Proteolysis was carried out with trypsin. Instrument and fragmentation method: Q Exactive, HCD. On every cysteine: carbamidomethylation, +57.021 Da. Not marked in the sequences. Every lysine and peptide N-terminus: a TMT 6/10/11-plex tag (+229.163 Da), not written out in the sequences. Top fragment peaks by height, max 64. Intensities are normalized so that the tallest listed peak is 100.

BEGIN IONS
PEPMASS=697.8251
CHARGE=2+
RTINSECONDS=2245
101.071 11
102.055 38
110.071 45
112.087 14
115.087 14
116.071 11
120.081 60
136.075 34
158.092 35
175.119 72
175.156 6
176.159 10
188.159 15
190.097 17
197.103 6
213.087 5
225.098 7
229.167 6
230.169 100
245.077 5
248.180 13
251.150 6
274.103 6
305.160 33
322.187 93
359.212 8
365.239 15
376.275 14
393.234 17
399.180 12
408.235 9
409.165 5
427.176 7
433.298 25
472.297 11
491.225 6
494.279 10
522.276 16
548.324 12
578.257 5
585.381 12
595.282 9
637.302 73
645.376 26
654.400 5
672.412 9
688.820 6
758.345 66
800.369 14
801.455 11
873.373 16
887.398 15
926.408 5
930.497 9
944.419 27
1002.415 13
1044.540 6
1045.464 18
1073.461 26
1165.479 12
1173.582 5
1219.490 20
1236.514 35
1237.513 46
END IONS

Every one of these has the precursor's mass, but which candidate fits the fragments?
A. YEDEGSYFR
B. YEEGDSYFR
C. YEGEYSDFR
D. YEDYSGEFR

(D)
The matched b and y ions number 9 for A, 7 for B, 7 for C and 13 for D.

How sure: 0.99
Fragment matches:
* 102.055 = imm(E)
* 112.087 = imm(R-NH3)
* 120.081 = imm(F)
* 136.075 = imm(Y)
* 158.092 = y1-NH3
* 175.119 = y1
* 230.169 = tag ion
* 245.077 = internal ED
* 274.103 = internal SGE
* 305.160 = y2-NH3
* 322.187 = y2
* 365.239 = a1
* 393.234 = b1
* 491.225 = y4-NH3
* 494.279 = a2
* 522.276 = b2
* 578.257 = y5-NH3
* 595.282 = y5
* 637.302 = b3
* 688.820 = prec-H2O^2+
* 758.345 = y6
* 800.369 = b4
* 873.373 = y7
* 887.398 = b5
* 926.408 = b6-H2O
* 944.419 = b6
* 1002.415 = y8
* 1045.464 = a7
* 1073.461 = b7